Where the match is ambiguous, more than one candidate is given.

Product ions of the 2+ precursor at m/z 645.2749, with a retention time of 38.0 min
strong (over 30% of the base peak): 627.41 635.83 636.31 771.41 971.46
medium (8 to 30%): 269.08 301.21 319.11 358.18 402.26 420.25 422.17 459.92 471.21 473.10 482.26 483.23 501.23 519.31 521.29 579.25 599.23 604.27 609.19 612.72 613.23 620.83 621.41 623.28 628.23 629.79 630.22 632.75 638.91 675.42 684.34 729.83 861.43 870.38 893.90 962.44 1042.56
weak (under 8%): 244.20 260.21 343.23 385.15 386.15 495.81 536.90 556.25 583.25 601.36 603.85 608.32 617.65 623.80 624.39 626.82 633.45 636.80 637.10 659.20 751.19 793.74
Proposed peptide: C[Carbamidomethyl]SATVSYVC[Carbamidomethyl]DK, high
Modified residues: carbamidomethylation on C1 and carbamidomethylation on C9; Mass error: -5.8 ppm; Share of listed intensity explained: 43%; Bonds covered: 7 of 10; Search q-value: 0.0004; Protein match: Uncharacterized protein (AB1Y20_002485, A0AB34JAR8); Organism: Prymnesium parvum; Precursor neutral mass: 1288.535 Da; Stretches of unproven order: C1-S2, C9-K11
Ions assigned: y6 771.41 | precursor-H2O^2+ 636.31 | y8 971.46 | b5-H2O 501.23 | y7 870.38 | y4 521.29 | y9 1042.56 | y5 684.34 | y3 422.17 | b5 519.31 | b3 319.11 | b4 420.25 | b3-H2O 301.21 | b4-H2O 402.26 | y6^2+ 386.15 | y2-H2O 244.20

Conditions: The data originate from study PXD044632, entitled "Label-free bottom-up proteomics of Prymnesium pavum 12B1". The specimen is from Prymnesium parvum. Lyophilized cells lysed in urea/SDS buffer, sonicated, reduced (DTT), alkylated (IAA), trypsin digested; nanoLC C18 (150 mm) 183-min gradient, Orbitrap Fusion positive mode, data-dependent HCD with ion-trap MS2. Recorded for this sample: strain: 12B1; material: lyophilized cell pellet; extract: tryptic peptides (urea/SDS lysate). Enzyme: trypsin. Acquisition details: instrument Orbitrap Fusion, fragmentation CID. The fragment scans are low resolution (about ±0.5 m/z).